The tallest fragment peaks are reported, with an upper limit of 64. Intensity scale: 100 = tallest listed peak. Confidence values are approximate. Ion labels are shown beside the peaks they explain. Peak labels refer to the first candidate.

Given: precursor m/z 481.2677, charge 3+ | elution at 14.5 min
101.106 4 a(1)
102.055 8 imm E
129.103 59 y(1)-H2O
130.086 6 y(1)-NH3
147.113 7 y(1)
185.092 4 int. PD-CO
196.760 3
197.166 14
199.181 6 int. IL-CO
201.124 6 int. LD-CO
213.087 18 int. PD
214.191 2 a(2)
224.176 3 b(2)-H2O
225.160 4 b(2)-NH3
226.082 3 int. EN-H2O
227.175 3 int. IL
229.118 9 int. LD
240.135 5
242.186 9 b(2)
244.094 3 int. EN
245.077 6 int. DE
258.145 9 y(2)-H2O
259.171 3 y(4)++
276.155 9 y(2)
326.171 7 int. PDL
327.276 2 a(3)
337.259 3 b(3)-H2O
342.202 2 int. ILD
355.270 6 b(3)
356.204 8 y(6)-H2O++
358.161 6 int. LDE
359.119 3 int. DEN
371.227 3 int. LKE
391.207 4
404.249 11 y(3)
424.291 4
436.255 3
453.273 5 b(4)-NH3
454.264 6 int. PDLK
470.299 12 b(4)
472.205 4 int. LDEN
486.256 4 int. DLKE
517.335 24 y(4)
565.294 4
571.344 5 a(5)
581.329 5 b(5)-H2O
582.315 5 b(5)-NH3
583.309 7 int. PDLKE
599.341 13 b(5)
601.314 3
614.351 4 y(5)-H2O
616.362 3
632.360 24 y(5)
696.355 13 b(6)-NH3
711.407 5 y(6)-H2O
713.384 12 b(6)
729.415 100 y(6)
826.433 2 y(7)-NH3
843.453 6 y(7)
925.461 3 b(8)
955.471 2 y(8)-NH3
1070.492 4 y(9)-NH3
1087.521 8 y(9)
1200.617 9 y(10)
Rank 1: KILDENPDLKEK (0.99)
Modifications: none
Formula: C63H108N16O22
Mass error: -0.8 ppm
Taxon: Sordaria macrospora
Precursor neutral mass: 1440.781 Da

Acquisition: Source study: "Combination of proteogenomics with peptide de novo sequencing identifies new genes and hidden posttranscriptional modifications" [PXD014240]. Organism: Sordaria macrospora. Recorded for this sample: strain: R19027 (wild type); genotype: wild type; genome: PRJNA391581; material: mycelium; time: 7 days; medium: BMM liquid medium; method: trypsin digestion, pH 8. Enzyme used for proteolysis: trypsin.